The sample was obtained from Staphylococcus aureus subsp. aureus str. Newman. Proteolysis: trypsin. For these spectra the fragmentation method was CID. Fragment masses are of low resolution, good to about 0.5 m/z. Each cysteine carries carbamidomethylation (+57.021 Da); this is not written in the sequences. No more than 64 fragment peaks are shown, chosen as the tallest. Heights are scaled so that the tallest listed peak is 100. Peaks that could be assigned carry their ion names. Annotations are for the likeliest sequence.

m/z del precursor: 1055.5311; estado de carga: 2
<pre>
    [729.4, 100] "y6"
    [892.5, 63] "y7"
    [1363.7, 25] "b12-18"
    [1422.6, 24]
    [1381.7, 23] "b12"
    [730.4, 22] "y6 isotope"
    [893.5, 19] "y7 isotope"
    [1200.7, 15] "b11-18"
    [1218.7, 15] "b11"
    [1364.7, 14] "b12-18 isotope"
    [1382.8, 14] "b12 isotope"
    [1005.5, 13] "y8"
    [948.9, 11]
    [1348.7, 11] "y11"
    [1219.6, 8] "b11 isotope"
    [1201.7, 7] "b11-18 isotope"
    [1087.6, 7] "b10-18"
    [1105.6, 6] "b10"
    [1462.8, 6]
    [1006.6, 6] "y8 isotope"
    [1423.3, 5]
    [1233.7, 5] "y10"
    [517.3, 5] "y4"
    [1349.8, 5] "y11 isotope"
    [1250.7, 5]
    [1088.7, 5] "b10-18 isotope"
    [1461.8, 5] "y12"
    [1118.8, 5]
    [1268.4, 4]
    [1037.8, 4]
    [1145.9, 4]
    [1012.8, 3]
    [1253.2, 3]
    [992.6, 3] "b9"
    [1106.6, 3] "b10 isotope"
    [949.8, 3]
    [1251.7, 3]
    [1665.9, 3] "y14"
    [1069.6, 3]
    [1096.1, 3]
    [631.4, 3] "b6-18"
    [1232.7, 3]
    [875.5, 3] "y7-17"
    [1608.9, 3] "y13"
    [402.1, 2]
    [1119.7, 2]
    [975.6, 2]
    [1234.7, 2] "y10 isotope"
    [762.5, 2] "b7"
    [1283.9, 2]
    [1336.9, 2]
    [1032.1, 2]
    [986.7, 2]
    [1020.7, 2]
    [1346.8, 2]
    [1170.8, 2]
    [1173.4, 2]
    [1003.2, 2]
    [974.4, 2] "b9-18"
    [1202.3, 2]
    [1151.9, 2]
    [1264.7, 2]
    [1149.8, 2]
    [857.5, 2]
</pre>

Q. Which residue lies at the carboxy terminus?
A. Arginine (R)

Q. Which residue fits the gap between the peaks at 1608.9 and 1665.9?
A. The gap comes to 57.0. The residue that fits is glycine (G), residue mass 57.0.

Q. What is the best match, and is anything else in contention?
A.
* VLTMGFIDDLLYPDDQVR, 99%

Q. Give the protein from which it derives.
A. Uncharacterized protein (NWMN_0011, A0A0H3KD65), residues 259 to 276.

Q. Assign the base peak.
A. The peak at m/z 729.4 belongs to y6, i.e. the last 6 residues (PDDQVR), charge 1+.

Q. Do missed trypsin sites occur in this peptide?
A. There are none.